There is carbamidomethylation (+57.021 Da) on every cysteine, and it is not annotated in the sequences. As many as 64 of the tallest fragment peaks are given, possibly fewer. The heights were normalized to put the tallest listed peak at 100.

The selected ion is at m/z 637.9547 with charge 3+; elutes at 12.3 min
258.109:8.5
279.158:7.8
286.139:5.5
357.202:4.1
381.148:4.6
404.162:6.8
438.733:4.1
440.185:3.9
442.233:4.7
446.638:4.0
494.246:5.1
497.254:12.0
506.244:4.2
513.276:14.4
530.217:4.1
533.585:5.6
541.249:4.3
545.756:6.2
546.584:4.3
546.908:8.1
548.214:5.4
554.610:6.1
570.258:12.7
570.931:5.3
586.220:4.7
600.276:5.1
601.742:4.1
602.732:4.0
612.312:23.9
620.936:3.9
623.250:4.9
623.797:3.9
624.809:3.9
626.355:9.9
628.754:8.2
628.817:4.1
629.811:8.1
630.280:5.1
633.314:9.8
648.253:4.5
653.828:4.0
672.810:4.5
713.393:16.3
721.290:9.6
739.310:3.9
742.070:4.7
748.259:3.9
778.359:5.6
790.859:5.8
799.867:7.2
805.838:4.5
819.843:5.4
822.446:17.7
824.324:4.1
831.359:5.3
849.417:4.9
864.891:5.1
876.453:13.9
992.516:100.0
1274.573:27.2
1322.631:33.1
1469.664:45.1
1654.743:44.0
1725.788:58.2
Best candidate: DAAGQM(+15.99)GPYEYSLAHTGK
Est. probability: 0.99
Modified residues: oxidation on M6
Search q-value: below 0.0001
Protein's organism: Akkermansia muciniphila
Observed mass: 1910.842 Da
Order not fixed by the main ion series: D1-A2, G4-Q5, P8-E10, H15-K18
Explained peaks: 1725.788 -> y(16); 1469.664 -> y(13); 1654.743 -> y(15); 1322.631 -> y(12); 713.393 -> y(7); 513.276 -> y(5); 876.453 -> y(8); 626.355 -> y(6); 633.314 -> y(11)++; 258.109 -> b(3); 790.859 -> y(14)-NH3++; 494.246 -> y(9)-H2O++; 442.233 -> y(4); 438.733 -> y(8)++; 357.202 -> y(7)++; 624.809 -> y(11)-NH3++

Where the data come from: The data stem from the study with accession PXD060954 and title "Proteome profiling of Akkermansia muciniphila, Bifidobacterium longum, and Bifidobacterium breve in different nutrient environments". Taxon: Akkermansia muciniphila ATCC BAA-835. Experimental condition: strain: ATCC BAA-835; treatment: monoculture; medium: BHI base medium; material: cell pellet; time: 24 h. Digestion enzyme: trypsin. The instrument was timsTOF Pro.